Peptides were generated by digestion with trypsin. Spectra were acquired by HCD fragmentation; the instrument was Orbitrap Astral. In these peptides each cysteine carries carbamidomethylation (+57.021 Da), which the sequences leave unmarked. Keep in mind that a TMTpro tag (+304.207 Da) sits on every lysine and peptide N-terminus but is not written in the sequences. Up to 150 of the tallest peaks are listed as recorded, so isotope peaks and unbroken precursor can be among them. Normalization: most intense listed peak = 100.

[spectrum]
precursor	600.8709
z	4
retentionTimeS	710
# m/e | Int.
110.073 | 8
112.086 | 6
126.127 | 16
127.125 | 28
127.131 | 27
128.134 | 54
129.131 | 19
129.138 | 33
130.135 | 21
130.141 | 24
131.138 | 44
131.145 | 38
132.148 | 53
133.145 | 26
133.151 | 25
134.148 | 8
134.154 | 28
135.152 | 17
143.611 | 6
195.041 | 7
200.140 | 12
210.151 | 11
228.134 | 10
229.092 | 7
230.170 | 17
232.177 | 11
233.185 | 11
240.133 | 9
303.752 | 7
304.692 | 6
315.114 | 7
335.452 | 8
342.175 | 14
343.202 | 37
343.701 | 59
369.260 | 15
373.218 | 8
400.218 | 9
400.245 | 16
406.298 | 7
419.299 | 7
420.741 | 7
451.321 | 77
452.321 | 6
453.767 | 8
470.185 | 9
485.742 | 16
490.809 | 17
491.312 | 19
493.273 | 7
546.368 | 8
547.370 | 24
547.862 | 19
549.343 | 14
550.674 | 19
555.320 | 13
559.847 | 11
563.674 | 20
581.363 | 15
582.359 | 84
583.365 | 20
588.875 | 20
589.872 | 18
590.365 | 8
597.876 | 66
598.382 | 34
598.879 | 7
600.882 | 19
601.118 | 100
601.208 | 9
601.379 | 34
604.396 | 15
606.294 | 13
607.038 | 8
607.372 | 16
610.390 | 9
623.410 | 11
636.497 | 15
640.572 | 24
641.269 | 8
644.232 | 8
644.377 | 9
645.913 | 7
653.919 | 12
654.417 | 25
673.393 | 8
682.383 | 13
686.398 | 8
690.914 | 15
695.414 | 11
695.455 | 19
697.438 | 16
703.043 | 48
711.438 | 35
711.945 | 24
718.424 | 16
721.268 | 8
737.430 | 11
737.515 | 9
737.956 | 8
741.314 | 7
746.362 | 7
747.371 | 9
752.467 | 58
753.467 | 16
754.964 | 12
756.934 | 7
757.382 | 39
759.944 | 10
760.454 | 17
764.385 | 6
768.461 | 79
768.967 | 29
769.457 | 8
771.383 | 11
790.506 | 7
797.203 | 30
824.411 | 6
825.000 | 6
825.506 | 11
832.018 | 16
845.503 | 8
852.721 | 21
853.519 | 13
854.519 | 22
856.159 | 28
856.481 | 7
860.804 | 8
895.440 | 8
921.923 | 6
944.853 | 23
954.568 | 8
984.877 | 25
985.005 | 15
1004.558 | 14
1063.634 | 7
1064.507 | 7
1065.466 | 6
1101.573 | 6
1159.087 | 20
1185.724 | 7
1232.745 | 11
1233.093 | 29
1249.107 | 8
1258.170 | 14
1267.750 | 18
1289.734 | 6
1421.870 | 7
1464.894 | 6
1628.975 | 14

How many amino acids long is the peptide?
Residue count: 13.

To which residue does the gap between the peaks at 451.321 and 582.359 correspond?
The interval measures 131.038 and matches methionine (M), residue mass 131.040.

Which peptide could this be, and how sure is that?
KGWLTINNIGIMK
Est. probability: 99%

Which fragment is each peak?
reporter = 126.127; reporter = 127.125; reporter = 127.131; reporter = 128.134; reporter = 129.131; reporter = 129.138; reporter = 130.135; reporter = 130.141; reporter = 131.138; reporter = 131.145; reporter = 132.148; reporter = 133.145; reporter = 133.151; reporter = 134.148; reporter = 134.154; reporter = 135.152; int INN = 342.175; b1++ = 369.260; y1 = 451.321; y1 13C = 452.321; b3++ = 490.809; b3++ 13C = 491.312; y2 = 582.359; y2 13C = 583.365; b5-H2O++ = 588.875; b5++ = 597.876; b5++ 13C = 598.382; b5++ 13C2 = 598.879; b6-NH3++ = 645.913; b6++ = 654.417; b7++ = 711.438; b7++ 13C = 711.945; b1 = 737.515; y4 = 752.467; y4 13C = 753.467; b8-NH3++ = 759.944; b8++ = 768.461; b8++ 13C = 768.967; b9++ = 825.000; b9++ 13C = 825.506; b10++ = 853.519; b7 = 1421.870